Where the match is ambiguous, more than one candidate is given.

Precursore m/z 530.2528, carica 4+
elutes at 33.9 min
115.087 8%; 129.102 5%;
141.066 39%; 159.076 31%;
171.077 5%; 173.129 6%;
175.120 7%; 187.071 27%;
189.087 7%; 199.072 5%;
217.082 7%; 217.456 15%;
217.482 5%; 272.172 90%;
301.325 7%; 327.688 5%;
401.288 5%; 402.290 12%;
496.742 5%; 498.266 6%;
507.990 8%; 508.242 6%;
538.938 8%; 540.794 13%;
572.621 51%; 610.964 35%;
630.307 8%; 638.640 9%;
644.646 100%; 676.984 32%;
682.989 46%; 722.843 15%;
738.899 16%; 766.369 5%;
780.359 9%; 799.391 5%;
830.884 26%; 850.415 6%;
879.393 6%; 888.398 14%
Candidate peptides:
#1 ADTDTSCRSTPSLERPEPR	0.99
Modifications: none
Molecular formula: C84H140N28O34S
Precursor mass error: +0.6 ppm
Bonds covered: 10 of 18
From protein: IQ motif and SEC7 domain-containing protein 1 (Iqsec1, Q8R0S2)
Protein positions: 351-369
Organism: Mus musculus
Order not fixed by the main ion series: S6-T10, P11-E14, P16-E17
Fragment matches: 644.646 is y17+++, 272.172 is y2, 572.621 is y15+++, 682.989 is y18+++, 610.964 is y16+++, 159.076 is a2, 187.071 is b2, 540.794 is y9++, 538.938 is y14+++, 175.120 is y1, 217.082 is DT internal, 189.087 is TS internal, 498.266 is y4, 199.072 is DT-H2O internal, 327.688 is y5++, 171.077 is TS-H2O internal, 799.391 is y14-NH3++

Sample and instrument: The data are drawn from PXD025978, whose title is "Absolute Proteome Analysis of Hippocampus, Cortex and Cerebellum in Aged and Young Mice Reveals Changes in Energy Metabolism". The sample under study is from Mus musculus. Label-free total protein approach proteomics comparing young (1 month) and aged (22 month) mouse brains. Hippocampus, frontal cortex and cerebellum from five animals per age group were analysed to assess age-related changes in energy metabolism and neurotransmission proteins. The sample: strain: C57BL/10J; extract: SDS lysate, MED FASP LysC and trypsin digest. Cleaved with trypsin. Instrument: Q Exactive HF, HCD.